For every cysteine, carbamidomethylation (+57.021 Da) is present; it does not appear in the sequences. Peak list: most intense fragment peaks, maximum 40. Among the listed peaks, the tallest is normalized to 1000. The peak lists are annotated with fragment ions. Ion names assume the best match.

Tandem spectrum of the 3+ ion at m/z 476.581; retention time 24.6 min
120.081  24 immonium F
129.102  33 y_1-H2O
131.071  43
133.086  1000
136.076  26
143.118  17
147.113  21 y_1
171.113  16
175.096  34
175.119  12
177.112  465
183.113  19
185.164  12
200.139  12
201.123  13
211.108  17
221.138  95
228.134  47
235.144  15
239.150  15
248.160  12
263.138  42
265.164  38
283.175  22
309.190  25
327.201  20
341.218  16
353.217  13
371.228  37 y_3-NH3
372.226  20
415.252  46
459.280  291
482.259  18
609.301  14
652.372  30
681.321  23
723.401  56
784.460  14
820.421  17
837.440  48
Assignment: NHFLAVGEDGQIK (60%)
Precursor neutral mass: 1426.721 Da

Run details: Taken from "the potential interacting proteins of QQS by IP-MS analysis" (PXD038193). The sample was sourced from Arabidopsis thaliana. Conditions of this sample: material: anthers; time: flower stage 12-15; genotype: QQS overexpression (35S:QQS-Flag); extract: anti-FLAG immunoprecipitation. Enzymatic digestion was performed using trypsin. Instrument: LTQ; fragmentation: HCD.